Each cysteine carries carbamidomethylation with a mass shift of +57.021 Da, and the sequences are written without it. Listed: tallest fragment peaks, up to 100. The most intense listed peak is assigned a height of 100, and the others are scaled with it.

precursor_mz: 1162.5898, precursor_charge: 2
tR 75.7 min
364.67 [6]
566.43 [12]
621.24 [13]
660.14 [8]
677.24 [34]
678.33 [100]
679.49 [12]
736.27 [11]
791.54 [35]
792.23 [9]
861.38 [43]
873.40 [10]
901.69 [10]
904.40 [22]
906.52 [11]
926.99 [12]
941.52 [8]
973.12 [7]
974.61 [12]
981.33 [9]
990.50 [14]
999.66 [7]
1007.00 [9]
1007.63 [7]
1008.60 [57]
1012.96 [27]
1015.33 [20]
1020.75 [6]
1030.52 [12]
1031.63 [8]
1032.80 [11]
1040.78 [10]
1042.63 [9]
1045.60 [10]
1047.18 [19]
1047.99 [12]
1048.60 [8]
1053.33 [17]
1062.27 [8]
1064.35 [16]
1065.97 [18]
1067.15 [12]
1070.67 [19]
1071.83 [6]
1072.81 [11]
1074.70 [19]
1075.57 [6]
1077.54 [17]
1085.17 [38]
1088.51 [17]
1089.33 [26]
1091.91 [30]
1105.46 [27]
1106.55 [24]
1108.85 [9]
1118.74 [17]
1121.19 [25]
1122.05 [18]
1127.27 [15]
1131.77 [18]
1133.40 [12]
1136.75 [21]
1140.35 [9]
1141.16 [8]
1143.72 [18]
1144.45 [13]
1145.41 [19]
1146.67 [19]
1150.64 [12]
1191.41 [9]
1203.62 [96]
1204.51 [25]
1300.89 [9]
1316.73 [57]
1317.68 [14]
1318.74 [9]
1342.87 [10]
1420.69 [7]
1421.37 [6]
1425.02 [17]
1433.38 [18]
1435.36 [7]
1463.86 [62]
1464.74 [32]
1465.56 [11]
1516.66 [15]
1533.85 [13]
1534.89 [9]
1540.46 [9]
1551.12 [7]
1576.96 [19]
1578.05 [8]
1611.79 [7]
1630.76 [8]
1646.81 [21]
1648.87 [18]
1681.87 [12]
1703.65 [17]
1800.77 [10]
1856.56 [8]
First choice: DDPDYAALFLGNQILGGGGFGAR
Certainty: very high, 99%
Could also be: none
Elemental formula: C104H154N28O33
Intensity explained: 45%
Bond coverage: 12 of 22
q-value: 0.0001
Observed mass: 2323.165 Da
Order not fixed by the main ion series: D1-D4, Y5-A6, G17-R23
Ion assignments: 621.24 y7, 677.24 b6, 678.33 y8, 679.49 y8 iso1, 791.54 y9, 861.38 b8, 904.40 y10, 941.52 y19(2+), 990.50 b9-H2O, 1008.60 b9, 1032.80 y11, 1146.67 y12, 1203.62 y13, 1204.51 y13 iso1, 1316.73 y14, 1317.68 y14 iso1, 1420.69 b13, 1463.86 y15, 1464.74 y15 iso1, 1516.66 b14-NH3, 1533.85 b14, 1534.89 b14 iso1, 1576.96 y16, 1578.05 y16 iso1, 1630.76 y17-NH3, 1646.81 b15, 1703.65 b16, 1800.77 b18-NH3

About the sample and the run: Cells washed in phosphate buffer, sonicated, proteins precipitated with 2D Clean-Up kit, resuspended in urea buffer; label-free LC-MS/MS on Orbitrap Fusion. Sample details: organism: Azotobacter chroococcum; strain: NCIMB 8003; material: cells. Proteolysis was carried out with trypsin. Instrument: Orbitrap Fusion; fragmentation: CID. Fragment tolerance: 0.5 m/z.